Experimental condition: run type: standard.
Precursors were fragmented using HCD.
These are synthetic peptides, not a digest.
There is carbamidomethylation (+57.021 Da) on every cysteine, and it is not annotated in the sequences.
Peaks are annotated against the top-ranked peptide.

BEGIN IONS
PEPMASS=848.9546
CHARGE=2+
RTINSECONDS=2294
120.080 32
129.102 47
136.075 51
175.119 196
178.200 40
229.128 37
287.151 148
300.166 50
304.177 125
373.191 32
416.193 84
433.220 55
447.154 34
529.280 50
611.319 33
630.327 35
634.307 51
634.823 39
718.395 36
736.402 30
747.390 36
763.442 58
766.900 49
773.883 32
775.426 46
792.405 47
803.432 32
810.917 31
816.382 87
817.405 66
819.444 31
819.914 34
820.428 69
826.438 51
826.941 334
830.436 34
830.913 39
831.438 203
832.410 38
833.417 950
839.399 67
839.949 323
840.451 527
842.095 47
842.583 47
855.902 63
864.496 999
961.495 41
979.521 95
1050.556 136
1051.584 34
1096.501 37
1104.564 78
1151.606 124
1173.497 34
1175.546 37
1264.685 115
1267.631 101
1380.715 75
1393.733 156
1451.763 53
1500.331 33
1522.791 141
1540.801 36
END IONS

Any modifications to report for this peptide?
No, none to report.

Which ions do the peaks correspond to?
175.12: y_1 +R
763.44: y_7
864.50: y_8 +T
979.52: y_9 +D
1050.56: y_10 +A
1151.61: y_11 +T
1264.69: y_12 +L
1393.73: y_13 +E
775.43: y_14(2+) +R
304.18: b_2 +FR
433.22: b_3 +E
718.40: b_6 +LTA
833.42: b_7 +D
1104.56: b_10 +TGL
1267.63: b_11 +Y
1380.72: b_12 +L
1451.76: b_13 +A
1522.79: b_14 +A
229.13: y_2-NH3
300.17: y_3-NH3
766.90: y_14-NH3(2+)
287.15: b_2-NH3
416.19: b_3-NH3
529.28: b_4-NH3
630.33: b_5-NH3
816.38: b_7-NH3
839.95: precursor-H2O(2+)
120.08: immonium F
136.08: immonium Y
840.45: precursor-H2O(2+) isotope

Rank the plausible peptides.
#1 FRELTADTGLYLAAR	0.99

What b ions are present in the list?
b2, b3, b6, b7, b10, b11, b12, b13 and b14.

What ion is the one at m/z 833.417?
m/z 833.417 is b_7: the first 7 residues (FRELTAD), charge 1+.